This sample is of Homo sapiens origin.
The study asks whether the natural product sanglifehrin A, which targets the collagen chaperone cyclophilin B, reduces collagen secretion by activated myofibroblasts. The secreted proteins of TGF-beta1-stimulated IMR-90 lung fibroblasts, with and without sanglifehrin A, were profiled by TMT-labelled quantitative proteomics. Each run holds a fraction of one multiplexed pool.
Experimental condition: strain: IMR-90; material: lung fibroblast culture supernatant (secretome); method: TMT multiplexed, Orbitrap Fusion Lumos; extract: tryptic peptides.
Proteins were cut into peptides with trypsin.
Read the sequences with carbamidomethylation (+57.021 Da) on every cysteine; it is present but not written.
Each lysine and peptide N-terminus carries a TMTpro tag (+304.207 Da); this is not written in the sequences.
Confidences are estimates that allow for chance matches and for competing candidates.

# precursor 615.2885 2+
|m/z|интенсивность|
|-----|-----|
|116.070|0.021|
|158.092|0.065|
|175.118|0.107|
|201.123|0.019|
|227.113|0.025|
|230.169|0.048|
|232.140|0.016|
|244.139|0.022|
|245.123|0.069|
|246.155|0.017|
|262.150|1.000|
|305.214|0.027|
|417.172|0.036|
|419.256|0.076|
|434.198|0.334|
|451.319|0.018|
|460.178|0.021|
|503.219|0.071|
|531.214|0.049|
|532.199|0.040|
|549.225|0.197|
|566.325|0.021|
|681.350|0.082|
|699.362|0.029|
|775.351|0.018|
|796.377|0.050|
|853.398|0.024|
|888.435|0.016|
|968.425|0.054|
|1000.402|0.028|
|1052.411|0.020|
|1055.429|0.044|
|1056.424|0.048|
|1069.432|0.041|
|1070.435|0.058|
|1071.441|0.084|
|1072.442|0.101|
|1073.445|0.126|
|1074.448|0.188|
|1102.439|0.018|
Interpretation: NFDN(+0.98)GDSR
Estimated confidence: near certain
Lower-ranked matches: none close
Molecular formula: C44[13C]7H77N13[15N]2O20
Intensity explained: 68%
Backbone bonds with an ion: 7 of 7
Taxon: Homo sapiens
Neutral mass: 1228.562 Da
Order not shown by the fragments: none
Fragment matches: {"158.092": "y1-NH3", "175.118": "y1", "244.139": "y2-H2O", "245.123": "y2-NH3", "262.150": "y2", "305.214": "whole tag", "417.172": "y4-NH3", "419.256": "b1", "434.198": "y4", "531.214": "y5-H2O", "532.199": "y5-NH3", "549.225": "y5", "566.325": "b2", "681.350": "b3", "796.377": "b4", "853.398": "b5", "968.425": "b6"}